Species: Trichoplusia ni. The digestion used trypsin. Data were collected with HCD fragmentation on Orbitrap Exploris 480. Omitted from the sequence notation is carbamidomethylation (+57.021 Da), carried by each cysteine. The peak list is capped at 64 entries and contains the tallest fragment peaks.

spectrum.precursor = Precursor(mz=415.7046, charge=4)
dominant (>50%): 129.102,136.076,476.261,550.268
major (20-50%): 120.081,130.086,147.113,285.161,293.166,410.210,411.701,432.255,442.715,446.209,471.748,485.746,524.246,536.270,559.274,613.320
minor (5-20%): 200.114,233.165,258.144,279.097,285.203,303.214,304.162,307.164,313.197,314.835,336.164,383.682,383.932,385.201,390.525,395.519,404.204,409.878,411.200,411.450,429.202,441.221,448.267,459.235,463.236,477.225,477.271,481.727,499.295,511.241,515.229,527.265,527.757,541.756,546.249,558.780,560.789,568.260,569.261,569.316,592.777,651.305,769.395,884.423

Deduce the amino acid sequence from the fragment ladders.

The precursor at m/z 415.7046, charge 4+, has a neutral mass of 1658.789 Da.

y-ion series, C-terminus onward, starting at 19.018 (water plus a proton):
y1 147.113: +128.095 = K
y2 303.214: +156.101 = R
y3 432.255: +129.041 = E
y4 569.316: +137.061 = H
y6 769.395: +200.079 = a gap, perhaps A + E
y7 884.423: +115.028 = D
MH+ exceeds the last y ion by 775.37, corresponding to residues not identified by this step

Stepping through the b ions from the N-terminus, beginning from a proton (1.007):
b ion 200.114: +199.107 = a gap, perhaps A + Q
b ion 313.197: +113.083 = L/I
b ion 476.261: +163.064 = Y
b ion 613.320: +137.059 = H

The complement of y 884.423 lies 163.06 from b 613.320: Y

Reading, N- to C-terminus: [gap 199.107]LYHYD[gap 200.079]HERK (unresolved stretches are given as masses). Read L as L or I.

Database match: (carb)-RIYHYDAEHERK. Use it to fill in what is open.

Gap 199.107 -> (carb)-R (199.107)
Gap 200.079 -> AE (200.080)
Total: 1658.791 Da calculated, 1658.789 Da from the precursor.

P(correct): 85%
Matched peaks: Imm-Y at 136.076 | b3 at 476.261 | y1-H2O at 129.102 | b6++ at 446.209 | y1-NH3 at 130.086 | y1 at 147.113 | y4++ at 285.161 | y8++ at 524.246 | y3 at 432.255 | y7++ at 442.715 | b4 at 613.320 | precursor-NH3++++ M+1 at 411.701 | y4 at 569.316 | b4++ at 307.164 | y6++ at 385.201 | precursor-NH3++++ at 411.450 | a3 at 448.267 | b2 at 313.197 | internal YD at 279.097 | y2 at 303.214 | b7++ at 481.727 | a2 at 285.203 | y6 at 769.395 | b1 at 200.114 | y9+++ at 395.519 | y7 at 884.423 | precursor-H2O++++ at 411.200 | b3-NH3 at 459.235 | b8++ at 546.249 | y9++ at 592.777